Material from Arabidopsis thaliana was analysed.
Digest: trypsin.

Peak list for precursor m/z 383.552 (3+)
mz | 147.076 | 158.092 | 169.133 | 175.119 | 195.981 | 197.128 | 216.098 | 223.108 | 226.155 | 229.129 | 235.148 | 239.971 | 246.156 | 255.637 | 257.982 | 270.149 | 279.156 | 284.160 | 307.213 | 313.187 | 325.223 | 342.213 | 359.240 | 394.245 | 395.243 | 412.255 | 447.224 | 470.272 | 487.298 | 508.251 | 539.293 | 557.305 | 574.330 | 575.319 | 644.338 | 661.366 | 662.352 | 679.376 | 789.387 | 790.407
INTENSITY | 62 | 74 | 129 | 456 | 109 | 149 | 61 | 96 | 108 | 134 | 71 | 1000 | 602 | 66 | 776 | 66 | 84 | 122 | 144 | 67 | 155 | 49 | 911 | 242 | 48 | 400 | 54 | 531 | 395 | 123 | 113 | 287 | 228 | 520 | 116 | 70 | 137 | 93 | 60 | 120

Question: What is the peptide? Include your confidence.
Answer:
1. KPVSYSQLAR	0.99

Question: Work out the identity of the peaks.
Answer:
y1+ +R	175.119
y2+ +A	246.156
y3+ +L	359.240
y4+ +Q	487.298
y5+ +S	574.330
b2+ +KP	226.155
b3+ +V	325.223
b4+ +S	412.255
b5+ +Y	575.319
b6+ +S	662.352
b7+ +Q	790.407
y1-NH3+	158.092
y2-NH3+	229.129
y3-NH3+	342.213
y4-NH3+	470.272
b3-H2O+	307.213
b4-H2O+	394.245
b5-H2O+	557.305
b5-H2O++	279.156
b6-H2O+	644.338
internal PV-CO	169.133
internal PV	197.128
internal SQ	216.098
internal PVS	284.160
internal QLA	313.187
internal PVSY	447.224

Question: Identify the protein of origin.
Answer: SH3 domain-containing protein (TASH3, F4IL68), residues 99 to 108; the same sequence is also encoded elsewhere (other genes: 4).

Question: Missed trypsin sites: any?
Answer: None.

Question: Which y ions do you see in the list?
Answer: y1, y2, y3, y4 and y5.